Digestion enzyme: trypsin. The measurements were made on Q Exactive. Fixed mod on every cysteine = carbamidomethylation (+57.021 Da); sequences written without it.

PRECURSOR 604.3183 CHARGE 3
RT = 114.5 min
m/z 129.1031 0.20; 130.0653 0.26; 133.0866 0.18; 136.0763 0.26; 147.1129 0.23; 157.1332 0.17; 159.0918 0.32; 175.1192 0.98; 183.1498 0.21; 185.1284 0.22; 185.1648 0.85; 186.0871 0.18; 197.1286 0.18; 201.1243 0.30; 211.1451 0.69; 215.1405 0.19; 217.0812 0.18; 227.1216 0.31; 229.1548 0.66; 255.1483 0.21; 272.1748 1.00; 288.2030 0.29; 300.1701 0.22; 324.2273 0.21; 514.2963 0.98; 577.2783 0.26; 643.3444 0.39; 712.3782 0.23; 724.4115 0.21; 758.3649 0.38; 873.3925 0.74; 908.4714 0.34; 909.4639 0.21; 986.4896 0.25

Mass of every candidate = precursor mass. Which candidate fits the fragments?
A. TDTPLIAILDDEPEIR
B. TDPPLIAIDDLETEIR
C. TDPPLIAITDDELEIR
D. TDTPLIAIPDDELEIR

Final answer: A, TDTPLIAILDDEPEIR.

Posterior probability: 99%
What each peak is: y1 at 175.1192, b2 at 217.0812, y2 at 288.2030, int. PLI at 324.2273, y4 at 514.2963, y5 at 643.3444, b7 at 712.3782, y6 at 758.3649, y7 at 873.3925, y8 at 986.4896